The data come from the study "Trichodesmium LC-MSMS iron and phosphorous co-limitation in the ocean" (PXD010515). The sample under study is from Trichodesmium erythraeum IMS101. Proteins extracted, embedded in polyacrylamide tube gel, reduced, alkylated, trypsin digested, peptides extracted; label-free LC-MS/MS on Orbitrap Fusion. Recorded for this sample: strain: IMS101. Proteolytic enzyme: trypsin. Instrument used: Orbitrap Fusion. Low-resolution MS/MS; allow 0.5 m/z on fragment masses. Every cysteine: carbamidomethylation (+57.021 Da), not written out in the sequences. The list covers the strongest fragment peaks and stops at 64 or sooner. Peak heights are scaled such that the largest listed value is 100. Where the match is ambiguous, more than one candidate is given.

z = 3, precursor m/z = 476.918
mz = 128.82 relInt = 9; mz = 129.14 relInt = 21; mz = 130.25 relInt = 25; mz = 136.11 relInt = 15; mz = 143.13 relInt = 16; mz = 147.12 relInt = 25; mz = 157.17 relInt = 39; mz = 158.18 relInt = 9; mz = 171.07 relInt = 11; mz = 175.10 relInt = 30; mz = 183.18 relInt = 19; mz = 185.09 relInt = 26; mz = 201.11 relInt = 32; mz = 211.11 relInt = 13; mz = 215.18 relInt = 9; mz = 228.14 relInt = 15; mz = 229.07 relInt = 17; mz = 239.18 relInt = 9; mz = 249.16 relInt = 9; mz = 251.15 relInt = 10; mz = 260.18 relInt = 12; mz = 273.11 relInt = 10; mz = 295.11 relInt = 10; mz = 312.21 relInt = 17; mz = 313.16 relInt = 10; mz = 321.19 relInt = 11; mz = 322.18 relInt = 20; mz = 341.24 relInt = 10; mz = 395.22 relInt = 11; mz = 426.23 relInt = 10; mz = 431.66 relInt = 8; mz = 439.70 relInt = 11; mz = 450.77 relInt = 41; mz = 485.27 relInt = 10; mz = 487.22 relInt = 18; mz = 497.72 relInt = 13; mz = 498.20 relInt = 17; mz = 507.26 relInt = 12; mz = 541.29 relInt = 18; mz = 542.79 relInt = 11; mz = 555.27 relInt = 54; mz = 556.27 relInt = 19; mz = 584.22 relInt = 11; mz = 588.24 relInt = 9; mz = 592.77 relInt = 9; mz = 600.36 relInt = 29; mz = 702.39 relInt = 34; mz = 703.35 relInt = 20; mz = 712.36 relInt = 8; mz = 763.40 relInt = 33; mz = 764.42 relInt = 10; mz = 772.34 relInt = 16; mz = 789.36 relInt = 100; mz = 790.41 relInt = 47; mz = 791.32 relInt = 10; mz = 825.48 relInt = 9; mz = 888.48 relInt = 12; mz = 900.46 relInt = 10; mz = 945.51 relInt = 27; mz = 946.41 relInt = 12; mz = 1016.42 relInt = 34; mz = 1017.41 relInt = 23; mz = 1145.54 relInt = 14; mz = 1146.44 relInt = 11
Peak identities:
175.10: y1
312.21: y2
498.20: y3
555.27: y4
702.39: y5
789.36: y6
888.48: y7
945.51: y8
1016.42: y9
1145.54: y10
185.09: b2
541.29: b6
295.11: y2-17
772.34: y6-17
157.17: a2
395.22: y6^2+ or b4-18
556.27: y4 M+1
703.35: y5 M+1
790.41: y6 M+1
946.41: y8 M+1
1017.41: y9 M+1
1146.44: y10 M+1
Proposed sequence: LAVEAGVSFGWHR (99%)
Calculated mass: 1427.7310 Da; Matched intensity: 49%; Bonds covered: 11 of 12; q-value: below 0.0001; Taxon: Trichodesmium erythraeum; Precursor neutral mass: 1427.732 Da